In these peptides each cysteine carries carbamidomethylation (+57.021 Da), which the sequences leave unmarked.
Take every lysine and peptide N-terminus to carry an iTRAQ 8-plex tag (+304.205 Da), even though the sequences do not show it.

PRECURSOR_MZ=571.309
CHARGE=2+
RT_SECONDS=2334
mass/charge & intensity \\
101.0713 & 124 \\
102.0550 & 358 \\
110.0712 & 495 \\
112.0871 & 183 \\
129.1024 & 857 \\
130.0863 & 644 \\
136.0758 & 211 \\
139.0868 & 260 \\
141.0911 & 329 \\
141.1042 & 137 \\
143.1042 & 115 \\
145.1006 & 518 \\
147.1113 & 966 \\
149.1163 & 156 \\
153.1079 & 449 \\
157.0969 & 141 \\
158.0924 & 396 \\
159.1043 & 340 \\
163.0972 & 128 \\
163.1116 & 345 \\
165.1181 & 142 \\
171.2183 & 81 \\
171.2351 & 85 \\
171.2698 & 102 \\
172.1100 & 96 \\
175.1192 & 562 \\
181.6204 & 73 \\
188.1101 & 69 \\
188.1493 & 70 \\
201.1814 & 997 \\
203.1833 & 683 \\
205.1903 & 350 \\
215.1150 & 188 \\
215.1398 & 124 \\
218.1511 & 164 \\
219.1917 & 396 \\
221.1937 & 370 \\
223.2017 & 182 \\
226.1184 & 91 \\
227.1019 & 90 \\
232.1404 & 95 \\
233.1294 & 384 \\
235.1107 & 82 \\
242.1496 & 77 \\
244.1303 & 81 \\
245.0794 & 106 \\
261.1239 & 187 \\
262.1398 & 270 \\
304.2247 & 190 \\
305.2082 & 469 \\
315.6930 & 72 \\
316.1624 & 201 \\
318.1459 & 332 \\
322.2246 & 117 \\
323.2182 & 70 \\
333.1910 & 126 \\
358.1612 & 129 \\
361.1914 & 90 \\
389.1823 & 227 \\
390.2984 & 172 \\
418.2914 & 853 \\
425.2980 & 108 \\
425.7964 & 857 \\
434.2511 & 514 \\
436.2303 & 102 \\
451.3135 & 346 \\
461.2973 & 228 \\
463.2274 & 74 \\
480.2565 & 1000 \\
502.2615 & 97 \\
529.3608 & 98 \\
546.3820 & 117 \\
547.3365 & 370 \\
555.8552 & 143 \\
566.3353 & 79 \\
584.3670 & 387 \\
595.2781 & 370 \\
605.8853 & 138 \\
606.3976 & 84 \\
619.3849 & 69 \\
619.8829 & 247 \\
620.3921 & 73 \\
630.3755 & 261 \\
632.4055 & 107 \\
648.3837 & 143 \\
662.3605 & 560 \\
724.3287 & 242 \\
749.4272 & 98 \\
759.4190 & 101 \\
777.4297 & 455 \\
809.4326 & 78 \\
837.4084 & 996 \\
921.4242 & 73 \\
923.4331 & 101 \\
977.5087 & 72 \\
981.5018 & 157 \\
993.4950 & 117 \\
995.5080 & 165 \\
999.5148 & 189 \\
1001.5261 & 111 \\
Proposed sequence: LEDFTGR (very high, 99%)
Share of listed intensity explained: 22%
Backbone bonds with an ion: 6 of 6
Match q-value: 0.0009
Precursor neutral mass: 1140.603 Da
Order not fixed by the main ion series: none
Ion assignments: y4 at 480.2565, b1 at 418.2914, y1 at 175.1192, b3 at 662.3605, y1-NH3 at 158.0924, y5 at 595.2781, b2 at 547.3365, immonium E at 102.0550, y6 at 724.3287, y3-NH3 at 316.1624, y2-NH3 at 215.1150, immonium R-NH3 at 112.0871, a1 at 390.2984, y3 at 333.1910, y2 at 232.1404, b4 at 809.4326, y4-NH3 at 463.2274

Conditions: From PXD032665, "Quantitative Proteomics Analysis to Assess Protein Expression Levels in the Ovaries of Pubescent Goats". The biological source of the sample is Capra hircus. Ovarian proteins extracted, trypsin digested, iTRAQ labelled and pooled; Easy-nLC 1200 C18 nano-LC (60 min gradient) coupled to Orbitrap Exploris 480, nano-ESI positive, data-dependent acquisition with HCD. Sample conditions: strain: Anhui white goat; material: ovary; itraq mix: prepubertal and pubertal ovaries. Enzyme: trypsin.